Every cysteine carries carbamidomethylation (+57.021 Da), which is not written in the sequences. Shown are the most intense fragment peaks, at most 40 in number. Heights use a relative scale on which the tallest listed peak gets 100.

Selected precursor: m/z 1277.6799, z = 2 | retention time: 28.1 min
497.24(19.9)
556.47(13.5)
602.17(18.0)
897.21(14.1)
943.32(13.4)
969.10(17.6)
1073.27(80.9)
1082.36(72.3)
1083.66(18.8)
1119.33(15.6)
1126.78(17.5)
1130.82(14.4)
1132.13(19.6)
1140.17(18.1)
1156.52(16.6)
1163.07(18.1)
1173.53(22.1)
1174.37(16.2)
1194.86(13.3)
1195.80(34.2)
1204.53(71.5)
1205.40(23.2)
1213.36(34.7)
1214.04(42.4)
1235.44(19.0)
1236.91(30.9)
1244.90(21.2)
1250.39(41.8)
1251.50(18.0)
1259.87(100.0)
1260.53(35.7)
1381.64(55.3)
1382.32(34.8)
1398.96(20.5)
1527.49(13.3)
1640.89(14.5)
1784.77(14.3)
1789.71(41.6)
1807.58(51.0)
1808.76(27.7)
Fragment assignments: {"y13": 1381.64, "y17": 1807.58, "y20(2+)": 1082.36, "b10": 1173.53, "b13": 1527.49, "b14": 1640.89, "b16": 1784.77, "b22(2+)": 1204.53, "b5-NH3": 602.17, "y11 or b10-NH3": 1156.52, "b10 isotope": 1174.37, "y17 isotope": 1808.76}
Top candidate: IYDLNKPEAEPKEISGHTSGIKK
Match confidence: probable
Competing matches: -
Mods: none; Formula: C113H184N30O37; Cleavages seen: 7 of 22; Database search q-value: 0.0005; From protein: Serine-threonine kinase receptor-associated protein (STRAP, Q9Y3F4); Taxon: Homo sapiens; Order not fixed by the main ion series: I1-D3, L4-K6, P7-E10, P11-E13, S15-G16, H17-K22

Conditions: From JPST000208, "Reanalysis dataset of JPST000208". The origin of the sample is Homo sapiens. Sample details: material: cultured cells; health: colorectal cancer; mixed cell lines: SW480 (non-metastatic) and SW620 (metastatic). Digestion enzyme: trypsin. MS/MS acquired on LTQ Orbitrap Velos. MS2 resolution: low (0.5 m/z tolerance).